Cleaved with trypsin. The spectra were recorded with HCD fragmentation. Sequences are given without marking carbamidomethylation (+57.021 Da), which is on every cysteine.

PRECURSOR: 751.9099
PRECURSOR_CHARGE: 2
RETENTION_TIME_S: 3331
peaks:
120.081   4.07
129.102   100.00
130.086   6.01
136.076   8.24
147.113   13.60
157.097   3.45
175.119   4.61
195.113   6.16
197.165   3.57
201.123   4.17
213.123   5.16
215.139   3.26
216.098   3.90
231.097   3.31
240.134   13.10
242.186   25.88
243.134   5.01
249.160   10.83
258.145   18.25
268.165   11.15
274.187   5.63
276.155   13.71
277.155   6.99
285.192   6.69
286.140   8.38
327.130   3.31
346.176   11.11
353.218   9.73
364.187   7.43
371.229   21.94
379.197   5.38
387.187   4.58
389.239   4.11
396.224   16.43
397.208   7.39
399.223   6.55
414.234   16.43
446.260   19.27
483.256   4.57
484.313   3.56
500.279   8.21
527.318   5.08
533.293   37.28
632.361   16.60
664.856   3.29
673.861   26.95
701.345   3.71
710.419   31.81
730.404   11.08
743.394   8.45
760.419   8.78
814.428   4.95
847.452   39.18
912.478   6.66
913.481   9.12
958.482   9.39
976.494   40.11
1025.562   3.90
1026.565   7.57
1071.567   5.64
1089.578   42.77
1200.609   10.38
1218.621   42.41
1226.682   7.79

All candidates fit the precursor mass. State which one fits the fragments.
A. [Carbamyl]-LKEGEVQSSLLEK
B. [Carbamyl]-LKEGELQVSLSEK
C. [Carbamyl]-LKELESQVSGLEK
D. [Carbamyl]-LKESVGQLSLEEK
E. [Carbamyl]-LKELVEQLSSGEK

[Carbamyl]-LKELESQVSGLEK, listed as C. The b and y ions that match come to 9 for A, 8 for B, 17 for C, 8 for D and 10 for E.

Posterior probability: 99%
Explained peaks:
129.102 a1
1089.578 y10
1218.621 y11
976.494 y9
847.452 y8
533.293 y5
673.861 y12^2+
371.229 y3-H2O
446.260 y4
258.145 y2-H2O
632.361 y6
396.224 b3-H2O
414.234 b3
276.155 y2
147.113 y1
268.165 b2-NH3
1200.609 y11-H2O
958.482 y9-H2O
760.419 y7
743.394 b6
397.208 b3-NH3
285.192 b2
130.086 y1-NH3
1071.567 y10-H2O
527.318 b4
243.134 internal EL
387.187 internal SGLE
389.239 y3
216.098 internal SQ
157.097 b1
664.856 y12-H2O^2+
215.139 internal EL-CO